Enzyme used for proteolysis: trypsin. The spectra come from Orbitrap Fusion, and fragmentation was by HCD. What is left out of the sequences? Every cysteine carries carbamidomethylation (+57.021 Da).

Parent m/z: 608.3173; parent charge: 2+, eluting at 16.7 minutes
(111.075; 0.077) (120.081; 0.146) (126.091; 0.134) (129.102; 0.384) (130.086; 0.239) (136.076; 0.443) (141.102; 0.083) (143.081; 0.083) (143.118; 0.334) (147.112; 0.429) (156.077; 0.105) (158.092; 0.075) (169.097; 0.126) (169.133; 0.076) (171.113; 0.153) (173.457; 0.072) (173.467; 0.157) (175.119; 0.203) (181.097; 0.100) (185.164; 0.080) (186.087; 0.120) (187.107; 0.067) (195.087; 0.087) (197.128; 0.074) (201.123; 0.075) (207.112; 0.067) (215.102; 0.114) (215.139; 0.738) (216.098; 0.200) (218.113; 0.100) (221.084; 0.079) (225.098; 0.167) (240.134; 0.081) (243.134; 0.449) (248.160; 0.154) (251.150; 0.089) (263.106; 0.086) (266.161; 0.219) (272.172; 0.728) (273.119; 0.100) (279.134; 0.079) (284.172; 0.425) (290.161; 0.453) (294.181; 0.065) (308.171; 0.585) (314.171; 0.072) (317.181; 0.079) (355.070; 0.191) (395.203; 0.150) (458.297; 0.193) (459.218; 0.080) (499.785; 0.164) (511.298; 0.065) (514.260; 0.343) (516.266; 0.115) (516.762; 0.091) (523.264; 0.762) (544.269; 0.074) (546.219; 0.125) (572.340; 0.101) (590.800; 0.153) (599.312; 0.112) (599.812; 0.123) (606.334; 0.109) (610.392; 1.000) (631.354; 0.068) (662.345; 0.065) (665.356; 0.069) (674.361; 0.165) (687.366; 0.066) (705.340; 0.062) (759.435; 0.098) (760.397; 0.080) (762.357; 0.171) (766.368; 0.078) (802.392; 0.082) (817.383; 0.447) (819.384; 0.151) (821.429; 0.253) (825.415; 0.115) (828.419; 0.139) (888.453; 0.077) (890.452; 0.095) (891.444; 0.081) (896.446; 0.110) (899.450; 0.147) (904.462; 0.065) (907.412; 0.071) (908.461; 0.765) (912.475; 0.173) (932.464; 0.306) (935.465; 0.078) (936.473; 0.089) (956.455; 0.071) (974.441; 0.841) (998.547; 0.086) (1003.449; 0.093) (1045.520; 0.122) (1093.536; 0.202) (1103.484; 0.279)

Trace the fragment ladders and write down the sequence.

The precursor ion at m/z 608.3173 carries charge 2+, so its neutral mass is 1214.620 Da.

Reading the y ions from the C-terminus, with water plus a proton (19.018) as the start:
y1 147.112: +128.094 = K
y2 284.172: +137.060 = H
y4 511.298: +227.126 = maybe A + R, or L/I + N, or Q + V; order not shown
y5 674.361: +163.063 = Y
y6 821.429: +147.068 = F
y7 908.461: +87.032 = S
y8 1045.520: +137.059 = H
Remainder from the last y ion to MH+: 170.11 = maybe A + V, or G + L/I; order not shown

Take a proton (1.007) as the start and read the b series from the N-terminus:
b2 171.113: +170.106 = maybe A + V, or G + L/I; order not shown
b3 308.171: +137.058 = H
b4 395.203: +87.032 = S
b6 705.340: +310.137 = maybe F + Y; order not shown
b7 819.384: +114.044 = N
b8 932.464: +113.080 = L/I
How far from the last b ion to MH+ minus water? 265.15 = maybe H + K; order not shown

Sequence with mass gaps: <170.106>HSFYNLHK. Read L as L or I.

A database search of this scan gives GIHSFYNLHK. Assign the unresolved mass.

The gap of 170.106 is GI, calculated 170.106.
Peptide mass: 1214.620 Da (calculated).

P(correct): 0.99
Peak labels:
| m/z | ion |
|---|---|
| 908.461 | y7 |
| 523.264 | y8^2 |
| 308.171 | b3 |
| 290.161 | b3-H2O |
| 136.076 | imm Y |
| 147.112 | y1 |
| 284.172 | y2 |
| 129.102 | y1-H2O |
| 514.260 | y8-H2O^2 |
| 143.118 | a2 |
| 932.464 | b8 |
| 821.429 | y6 |
| 130.086 | y1-NH3 |
| 266.161 | y2-H2O |
| 674.361 | y5 |
| 171.113 | b2 |
| 819.384 | b7 |
| 395.203 | b4 |
| 120.081 | imm F |
| 599.812 | parent-H2O^2 iso1 |
| 1045.520 | y8 |
| 599.312 | parent-H2O^2 |
| 890.452 | y7-H2O |
| 904.462 | a8 |
| 511.298 | y4 |
| 705.340 | b6 |